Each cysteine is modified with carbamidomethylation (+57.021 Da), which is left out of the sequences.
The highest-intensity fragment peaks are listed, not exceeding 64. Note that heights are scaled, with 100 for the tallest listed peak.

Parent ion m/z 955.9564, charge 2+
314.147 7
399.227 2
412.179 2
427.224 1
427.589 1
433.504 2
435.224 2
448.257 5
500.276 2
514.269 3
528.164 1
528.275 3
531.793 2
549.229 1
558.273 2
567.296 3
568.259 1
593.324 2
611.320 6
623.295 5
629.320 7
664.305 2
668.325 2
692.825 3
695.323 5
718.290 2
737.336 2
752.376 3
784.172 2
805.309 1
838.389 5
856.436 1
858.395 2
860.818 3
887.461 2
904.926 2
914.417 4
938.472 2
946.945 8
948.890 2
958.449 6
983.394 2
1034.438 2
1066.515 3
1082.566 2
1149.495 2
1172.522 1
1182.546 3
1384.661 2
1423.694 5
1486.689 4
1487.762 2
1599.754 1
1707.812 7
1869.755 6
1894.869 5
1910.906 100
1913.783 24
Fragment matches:
b4 314.147
b5 427.224
y4 448.257
b6 528.275
b7-18 611.320
b7 629.320
precursor-18^2+ 946.945
y9 1066.515
b16-18 1599.754
y15-18 1707.812
precursor 1910.906
Plausible peptides:
1. AGGQLTTTDEVENFPGFK [80%]
2. another sequence or form [20%]

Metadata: Origin (species): Periconia digitata. The sample: strain: Y3 (CNCM I-4278); material: mycelium. Digest: trypsin. Run on timsTOF Pro.